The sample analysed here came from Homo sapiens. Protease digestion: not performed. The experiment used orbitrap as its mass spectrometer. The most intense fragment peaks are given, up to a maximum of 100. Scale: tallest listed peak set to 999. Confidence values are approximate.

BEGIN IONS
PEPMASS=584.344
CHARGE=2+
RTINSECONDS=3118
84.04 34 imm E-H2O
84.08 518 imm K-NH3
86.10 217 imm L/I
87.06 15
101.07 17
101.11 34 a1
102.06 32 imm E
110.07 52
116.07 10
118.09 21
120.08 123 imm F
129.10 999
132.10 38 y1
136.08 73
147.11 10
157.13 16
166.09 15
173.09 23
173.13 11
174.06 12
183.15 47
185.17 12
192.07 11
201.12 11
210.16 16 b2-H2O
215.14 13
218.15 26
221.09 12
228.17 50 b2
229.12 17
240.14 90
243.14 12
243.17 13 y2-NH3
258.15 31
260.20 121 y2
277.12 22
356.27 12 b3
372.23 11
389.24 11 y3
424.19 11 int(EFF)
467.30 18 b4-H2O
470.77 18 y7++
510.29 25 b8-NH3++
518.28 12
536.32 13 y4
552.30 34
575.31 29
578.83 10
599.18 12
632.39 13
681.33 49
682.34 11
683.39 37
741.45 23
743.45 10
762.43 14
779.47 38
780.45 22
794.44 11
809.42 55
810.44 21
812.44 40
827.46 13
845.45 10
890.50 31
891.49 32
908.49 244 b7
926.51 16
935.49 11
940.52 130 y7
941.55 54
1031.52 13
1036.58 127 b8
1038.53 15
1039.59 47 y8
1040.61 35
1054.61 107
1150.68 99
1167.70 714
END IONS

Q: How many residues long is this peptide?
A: It contains 9 residues.

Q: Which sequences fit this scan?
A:
1. KVKEFFEKL (confidence 99%)

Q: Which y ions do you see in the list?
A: y1, y2, y3, y4, y7 and y8.

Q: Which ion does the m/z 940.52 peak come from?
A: m/z 940.52 represents y7, namely the last 7 residues (KEFFEKL), charge 1+.

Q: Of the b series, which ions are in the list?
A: b2, b3, b7 and b8.